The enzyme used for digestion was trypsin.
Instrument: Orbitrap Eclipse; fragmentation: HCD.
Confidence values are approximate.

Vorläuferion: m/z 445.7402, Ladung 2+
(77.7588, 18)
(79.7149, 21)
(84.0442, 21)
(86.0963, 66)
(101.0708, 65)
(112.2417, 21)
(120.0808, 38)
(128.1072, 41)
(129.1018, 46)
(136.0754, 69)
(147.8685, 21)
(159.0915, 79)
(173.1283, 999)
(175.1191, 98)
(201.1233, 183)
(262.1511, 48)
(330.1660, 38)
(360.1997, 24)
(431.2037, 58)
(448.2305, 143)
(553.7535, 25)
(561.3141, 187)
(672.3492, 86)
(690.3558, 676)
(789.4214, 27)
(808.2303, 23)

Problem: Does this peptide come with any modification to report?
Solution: No, none to report.

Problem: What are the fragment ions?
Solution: 84.04 imm(E-18), 86.10 imm(L/I), 159.09 imm(W), 173.13 a2, 175.12 y1, 201.12 b2, 262.15 y2, 330.17 b3, 431.20 y3-17, 448.23 y3, 561.31 y4, 672.35 y5-18, 690.36 y5, 789.42 y6

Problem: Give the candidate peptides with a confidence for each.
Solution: TVEIWSR
Certainty: 99%
Not ruled out: none in contention

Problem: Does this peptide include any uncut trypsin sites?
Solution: Missed cleavages: none.

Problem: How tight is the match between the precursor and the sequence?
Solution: Calculated m/z: 445.7402; error: +0.1 ppm.

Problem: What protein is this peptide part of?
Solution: Protein transport protein SEC31 homolog B (SEC31B, Q8L611), residues 693 to 699; the same sequence is also encoded elsewhere (other genes: 4).

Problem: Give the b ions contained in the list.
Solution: b2 and b3.